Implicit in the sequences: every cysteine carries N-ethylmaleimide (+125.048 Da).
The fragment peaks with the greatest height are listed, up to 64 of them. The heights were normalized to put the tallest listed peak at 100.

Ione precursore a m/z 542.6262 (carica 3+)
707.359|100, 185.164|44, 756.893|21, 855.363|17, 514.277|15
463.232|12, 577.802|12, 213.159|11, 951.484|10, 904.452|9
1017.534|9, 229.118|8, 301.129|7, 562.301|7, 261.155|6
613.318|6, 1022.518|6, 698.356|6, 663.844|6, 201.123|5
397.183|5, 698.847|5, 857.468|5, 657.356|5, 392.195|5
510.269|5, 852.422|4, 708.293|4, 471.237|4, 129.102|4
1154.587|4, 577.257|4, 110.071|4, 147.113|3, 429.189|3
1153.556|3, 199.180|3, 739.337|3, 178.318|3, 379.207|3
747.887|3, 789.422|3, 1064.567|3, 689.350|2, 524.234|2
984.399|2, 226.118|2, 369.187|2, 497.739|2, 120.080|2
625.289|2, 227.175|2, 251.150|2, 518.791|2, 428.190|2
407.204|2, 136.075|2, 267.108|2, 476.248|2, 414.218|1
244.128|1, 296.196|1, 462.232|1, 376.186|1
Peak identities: 110.071 -> Imm-H; 129.102 -> y1-H2O; 147.113 -> y1; 185.164 -> a2; 201.123 -> int ID-CO; 213.159 -> b2; 229.118 -> int ID; 244.128 -> y2-NH3; 251.150 -> int HI; 261.155 -> y2; 392.195 -> y3; 397.183 -> int STAH; 463.232 -> y4; 476.248 -> b9++; 562.301 -> y5; 577.802 -> y10++; 613.318 -> y11++; 663.844 -> y12++; 698.356 -> y13-H2O++; 698.847 -> y13-NH3++; 707.359 -> y13++; 747.887 -> y14-H2O++; 756.893 -> y14++; 789.422 -> y7; 904.452 -> y8; 951.484 -> b9; 1017.534 -> y9; 1064.567 -> b10; 1154.587 -> y10
Candidate: LVSTAHIDNLVAMNK
How sure: very strong
Modified residues: none; Molecular formula: C70H120N20O22S; Calculated mass: 1624.8607 Da; Precursor neutral mass: 1624.857 Da

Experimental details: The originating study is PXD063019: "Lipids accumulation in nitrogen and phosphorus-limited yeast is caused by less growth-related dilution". Species in the dataset: Yarrowia lipolytica and Rhodotorula toruloides. The protein sample was treated with trypsin for digestion. The peptide ions were fragmented by HCD.